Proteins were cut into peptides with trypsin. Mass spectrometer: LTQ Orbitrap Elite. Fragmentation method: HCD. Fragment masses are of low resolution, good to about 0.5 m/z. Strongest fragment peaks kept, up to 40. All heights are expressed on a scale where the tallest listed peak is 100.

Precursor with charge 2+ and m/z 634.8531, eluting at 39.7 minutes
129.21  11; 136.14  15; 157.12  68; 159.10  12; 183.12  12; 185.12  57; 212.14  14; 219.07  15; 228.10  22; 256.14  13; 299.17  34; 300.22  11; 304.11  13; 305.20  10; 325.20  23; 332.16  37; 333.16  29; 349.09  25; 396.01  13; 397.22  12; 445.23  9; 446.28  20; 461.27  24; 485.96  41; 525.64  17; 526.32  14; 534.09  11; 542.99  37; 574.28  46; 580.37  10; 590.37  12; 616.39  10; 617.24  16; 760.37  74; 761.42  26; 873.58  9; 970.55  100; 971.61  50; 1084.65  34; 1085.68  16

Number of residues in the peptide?
The peptide has 11 residues.

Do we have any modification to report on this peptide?
The answer is no.

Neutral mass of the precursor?
The calculation (m/z − 1.00728) × 2 returns 1267.692 Da.

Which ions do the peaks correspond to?
332.16 is y3, 461.27 is y4, 574.28 is y5, 760.37 is y6, 873.58 is y7, 970.55 is y8, 485.96 is y8^2+, 1084.65 is y9, 542.99 is y9^2+, 185.12 is b2, 299.17 is b3, 590.37 is y10-H2O^2+, 157.12 is a2, 159.10 is Imm-W, 761.42 is y6 13C, 971.61 is y8 13C, 1085.68 is y9 13C

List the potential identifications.
AINPLWIENAK, probability 0.99

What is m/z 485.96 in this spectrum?
The peak at m/z 485.96 is the ion y8^2+, which here means the last 8 residues (PLWIENAK), charge 2+.